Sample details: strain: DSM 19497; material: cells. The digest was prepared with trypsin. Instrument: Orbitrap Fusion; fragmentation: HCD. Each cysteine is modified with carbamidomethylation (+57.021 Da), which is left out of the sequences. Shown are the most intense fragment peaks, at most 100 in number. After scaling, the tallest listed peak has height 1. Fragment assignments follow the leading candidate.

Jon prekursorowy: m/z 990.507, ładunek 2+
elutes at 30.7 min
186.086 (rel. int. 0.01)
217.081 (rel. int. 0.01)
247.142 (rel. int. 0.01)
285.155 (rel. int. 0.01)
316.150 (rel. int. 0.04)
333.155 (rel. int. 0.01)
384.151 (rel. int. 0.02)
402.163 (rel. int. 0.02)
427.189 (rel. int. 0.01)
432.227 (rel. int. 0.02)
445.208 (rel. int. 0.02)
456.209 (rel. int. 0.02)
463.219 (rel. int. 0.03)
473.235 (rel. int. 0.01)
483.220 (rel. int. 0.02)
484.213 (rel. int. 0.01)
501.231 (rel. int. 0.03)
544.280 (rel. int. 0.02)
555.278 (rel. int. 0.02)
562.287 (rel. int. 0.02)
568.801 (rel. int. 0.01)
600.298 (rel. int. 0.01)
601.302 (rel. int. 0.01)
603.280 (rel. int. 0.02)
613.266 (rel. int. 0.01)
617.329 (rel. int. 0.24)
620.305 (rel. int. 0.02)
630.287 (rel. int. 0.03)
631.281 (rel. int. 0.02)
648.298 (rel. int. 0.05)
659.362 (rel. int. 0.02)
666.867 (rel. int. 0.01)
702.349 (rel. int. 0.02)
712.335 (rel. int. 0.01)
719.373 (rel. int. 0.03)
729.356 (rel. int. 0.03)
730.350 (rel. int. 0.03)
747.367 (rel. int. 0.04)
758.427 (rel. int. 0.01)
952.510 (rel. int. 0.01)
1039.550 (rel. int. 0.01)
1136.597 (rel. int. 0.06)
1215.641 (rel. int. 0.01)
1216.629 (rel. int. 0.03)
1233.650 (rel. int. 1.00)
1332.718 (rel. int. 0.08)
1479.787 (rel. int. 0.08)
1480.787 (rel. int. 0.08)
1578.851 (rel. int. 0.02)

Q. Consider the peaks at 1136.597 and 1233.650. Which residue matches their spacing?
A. The difference is 97.053, which corresponds to proline (P), residue mass 97.053.

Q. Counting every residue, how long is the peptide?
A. The peptide is 19 residues long.

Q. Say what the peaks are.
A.
186.086	b2
217.081	internal SE
247.142	internal VF
316.150	internal SEV
384.151	b4-H2O
402.163	b4
463.219	internal SEVF
473.235	a5
483.220	b5-H2O
501.231	b5
568.801	y11++
603.280	b12-NH3++
617.329	y12++
620.305	a6
630.287	b6-H2O
648.298	b6
659.362	y6
666.867	y13++
719.373	a7
729.356	b7-H2O
747.367	b7
758.427	y7
952.510	y9
1039.550	y10
1136.597	y11
1215.641	y12-H2O
1216.629	y12-NH3
1233.650	y12
1332.718	y13
1479.787	y14
1480.787	y14 isotope
1578.851	y15

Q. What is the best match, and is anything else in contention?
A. GQSEVFVPPSGHVAGVWAR
Estimated confidence: 99%
Other contenders: none found

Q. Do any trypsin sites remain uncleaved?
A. There are none.

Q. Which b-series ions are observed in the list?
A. b2, b4, b5, b6 and b7.

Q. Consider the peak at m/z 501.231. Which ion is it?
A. It is b5 at m/z 501.231: the first 5 residues (GQSEV), charge 1+.

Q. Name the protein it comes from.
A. Phage tail sheath protein (FEAC_28460, A0A0D8FR14), residues 331 to 349.